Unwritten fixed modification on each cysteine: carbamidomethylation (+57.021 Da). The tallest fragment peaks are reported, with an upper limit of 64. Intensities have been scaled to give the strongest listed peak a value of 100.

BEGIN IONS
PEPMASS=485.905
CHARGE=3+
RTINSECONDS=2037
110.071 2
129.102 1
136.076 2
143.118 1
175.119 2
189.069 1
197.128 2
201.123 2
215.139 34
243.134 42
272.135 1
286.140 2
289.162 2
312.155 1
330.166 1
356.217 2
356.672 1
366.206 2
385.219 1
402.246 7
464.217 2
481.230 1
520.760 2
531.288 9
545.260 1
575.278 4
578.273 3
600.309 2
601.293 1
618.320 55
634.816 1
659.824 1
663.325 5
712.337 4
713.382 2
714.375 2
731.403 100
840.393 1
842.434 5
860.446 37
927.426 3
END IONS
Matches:
1. HLRDYFEQYGK	0.50
Measured neutral mass: 1454.693 Da
Fragment ions:
m/z 110.071: imm H
m/z 129.102: y1-H2O
m/z 136.076: imm Y
m/z 481.230: b7(2+)
m/z 545.260: b8(2+)
m/z 659.824: y10(2+)

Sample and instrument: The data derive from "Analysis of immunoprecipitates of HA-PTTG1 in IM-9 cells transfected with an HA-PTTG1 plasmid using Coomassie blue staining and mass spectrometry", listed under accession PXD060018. The origin of the sample is Homo sapiens. The sample: strain: IM-9; material: cells; genotype: overexpression of HA-PTTG1; treatment: anti-HA immunoprecipitation (bait HA-PTTG1); extract: anti-HA agarose immunoprecipitate, SDS-PAGE gel bands. Digestion protease: trypsin. Instrument used: LTQ Orbitrap. Fragmentation used: HCD.